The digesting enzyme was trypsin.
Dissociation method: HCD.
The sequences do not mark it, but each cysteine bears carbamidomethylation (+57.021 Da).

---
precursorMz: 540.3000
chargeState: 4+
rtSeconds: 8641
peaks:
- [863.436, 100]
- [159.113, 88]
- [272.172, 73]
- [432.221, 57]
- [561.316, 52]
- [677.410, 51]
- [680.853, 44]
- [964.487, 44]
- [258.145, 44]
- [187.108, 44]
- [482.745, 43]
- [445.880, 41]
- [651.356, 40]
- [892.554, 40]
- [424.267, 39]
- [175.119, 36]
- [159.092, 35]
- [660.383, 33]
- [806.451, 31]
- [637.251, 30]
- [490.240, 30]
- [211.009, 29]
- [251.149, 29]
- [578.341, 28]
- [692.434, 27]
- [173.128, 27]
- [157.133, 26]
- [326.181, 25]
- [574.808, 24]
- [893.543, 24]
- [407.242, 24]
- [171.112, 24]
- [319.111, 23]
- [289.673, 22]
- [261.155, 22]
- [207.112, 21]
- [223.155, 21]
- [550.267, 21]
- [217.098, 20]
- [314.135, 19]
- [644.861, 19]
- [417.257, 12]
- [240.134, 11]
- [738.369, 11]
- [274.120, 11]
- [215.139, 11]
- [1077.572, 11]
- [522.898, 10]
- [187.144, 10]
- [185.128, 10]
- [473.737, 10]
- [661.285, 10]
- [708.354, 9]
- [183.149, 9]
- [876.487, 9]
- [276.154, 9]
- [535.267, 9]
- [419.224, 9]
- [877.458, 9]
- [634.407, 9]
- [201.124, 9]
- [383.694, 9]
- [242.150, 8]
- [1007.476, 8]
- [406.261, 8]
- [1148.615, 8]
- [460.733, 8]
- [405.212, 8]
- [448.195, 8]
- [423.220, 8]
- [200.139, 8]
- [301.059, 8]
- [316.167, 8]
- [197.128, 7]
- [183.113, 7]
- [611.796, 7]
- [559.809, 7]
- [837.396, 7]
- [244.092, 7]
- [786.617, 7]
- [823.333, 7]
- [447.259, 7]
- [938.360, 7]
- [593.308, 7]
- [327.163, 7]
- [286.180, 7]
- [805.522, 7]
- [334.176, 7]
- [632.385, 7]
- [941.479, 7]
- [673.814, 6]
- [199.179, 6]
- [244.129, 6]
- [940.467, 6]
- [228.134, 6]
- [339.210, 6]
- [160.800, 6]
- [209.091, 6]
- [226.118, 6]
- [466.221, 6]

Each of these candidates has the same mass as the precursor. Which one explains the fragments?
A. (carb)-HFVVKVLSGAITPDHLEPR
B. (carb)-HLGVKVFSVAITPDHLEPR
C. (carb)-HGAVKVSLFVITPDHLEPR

The answer is B. The b and y ion matches total 12 for A, 16 for B and 10 for C.

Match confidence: probable
Other contenders: HLGVK(carb)VFSVAITPDHLEPR (outside chance)
Explained peaks (top candidate): 863.436 y7, 272.172 y2, 432.221 y7(2+), 561.316 b5-NH3, 677.410 b6, 964.487 y8, 258.145 int. SVA, 482.745 y8(2+), 651.356 y5, 175.119 y1, 660.383 b6-NH3, 578.341 b5, 326.181 y5(2+), 574.808 y10(2+), 289.673 b5(2+), 314.135 int. TPD, 240.134 int. SVA-H2O, 1077.572 y9, 473.737 y8-H2O(2+), 383.694 y6(2+), 1148.615 y10, 405.212 int. FSVA, 423.220 y7-H2O(2+), 316.167 int. VFS-H2O, 447.259 b8-H2O(2+), 334.176 int. VFS, 339.210 b6(2+)